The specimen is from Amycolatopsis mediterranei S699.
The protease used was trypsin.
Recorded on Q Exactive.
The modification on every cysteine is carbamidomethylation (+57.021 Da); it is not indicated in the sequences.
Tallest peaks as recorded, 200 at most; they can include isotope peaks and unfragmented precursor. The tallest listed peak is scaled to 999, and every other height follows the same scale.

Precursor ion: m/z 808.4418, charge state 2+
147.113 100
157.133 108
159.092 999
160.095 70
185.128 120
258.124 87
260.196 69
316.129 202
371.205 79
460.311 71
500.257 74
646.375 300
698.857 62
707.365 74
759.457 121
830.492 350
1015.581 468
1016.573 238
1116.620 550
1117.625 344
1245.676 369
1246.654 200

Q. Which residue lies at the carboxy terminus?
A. Lysine, symbol K.

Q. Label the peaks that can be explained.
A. 147.113 [y1] | 157.133 [a2] | 159.092 [immonium W] | 160.095 [immonium W iso1] | 185.128 [b2] | 258.124 [internal AW] | 260.196 [y2] | 316.129 [internal WE] | 371.205 [b3] | 460.311 [y4] | 646.375 [y6] | 707.365 [y13-H2O++] | 759.457 [y7] | 830.492 [y8] | 1015.581 [y10] | 1116.620 [y11] | 1117.625 [y11 iso1] | 1245.676 [y12]

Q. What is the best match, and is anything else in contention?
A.
* LAWETGQALADSLLK [99%]